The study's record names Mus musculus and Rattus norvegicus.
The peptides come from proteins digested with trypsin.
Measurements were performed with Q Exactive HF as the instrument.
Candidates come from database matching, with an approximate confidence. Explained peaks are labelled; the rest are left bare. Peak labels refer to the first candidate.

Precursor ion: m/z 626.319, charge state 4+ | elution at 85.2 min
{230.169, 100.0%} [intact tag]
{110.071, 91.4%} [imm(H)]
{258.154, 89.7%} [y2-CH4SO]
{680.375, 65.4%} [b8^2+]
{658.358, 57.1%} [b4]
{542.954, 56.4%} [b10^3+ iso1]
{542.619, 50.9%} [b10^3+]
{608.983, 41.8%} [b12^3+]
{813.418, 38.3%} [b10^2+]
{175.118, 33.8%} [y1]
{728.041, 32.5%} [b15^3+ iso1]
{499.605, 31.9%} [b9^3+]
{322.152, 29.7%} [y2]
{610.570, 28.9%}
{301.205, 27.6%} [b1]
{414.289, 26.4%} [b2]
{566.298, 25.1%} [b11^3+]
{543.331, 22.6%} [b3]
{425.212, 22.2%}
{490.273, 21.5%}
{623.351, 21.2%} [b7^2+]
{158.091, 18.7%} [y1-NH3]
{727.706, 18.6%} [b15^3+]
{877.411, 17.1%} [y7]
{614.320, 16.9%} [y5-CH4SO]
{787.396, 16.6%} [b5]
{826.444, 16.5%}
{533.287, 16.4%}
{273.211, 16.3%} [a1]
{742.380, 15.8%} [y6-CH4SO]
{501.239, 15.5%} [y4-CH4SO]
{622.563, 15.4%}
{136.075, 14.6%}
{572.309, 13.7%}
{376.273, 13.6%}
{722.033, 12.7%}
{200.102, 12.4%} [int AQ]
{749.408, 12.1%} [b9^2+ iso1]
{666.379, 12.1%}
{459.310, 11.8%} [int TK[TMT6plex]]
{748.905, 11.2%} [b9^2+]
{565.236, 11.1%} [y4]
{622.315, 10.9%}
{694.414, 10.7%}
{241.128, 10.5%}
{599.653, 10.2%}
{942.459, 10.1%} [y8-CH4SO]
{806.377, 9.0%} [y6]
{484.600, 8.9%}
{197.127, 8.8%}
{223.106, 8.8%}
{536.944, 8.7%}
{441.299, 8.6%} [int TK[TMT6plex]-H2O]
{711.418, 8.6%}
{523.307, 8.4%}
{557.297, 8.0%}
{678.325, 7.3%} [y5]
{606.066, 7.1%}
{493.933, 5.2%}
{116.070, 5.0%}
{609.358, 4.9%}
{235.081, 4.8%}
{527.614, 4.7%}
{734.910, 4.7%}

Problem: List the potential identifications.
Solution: {"[TMT6plex]-ALEDETK[TMT6plex]NHEAQIQDM[Oxidation]R": 0.99}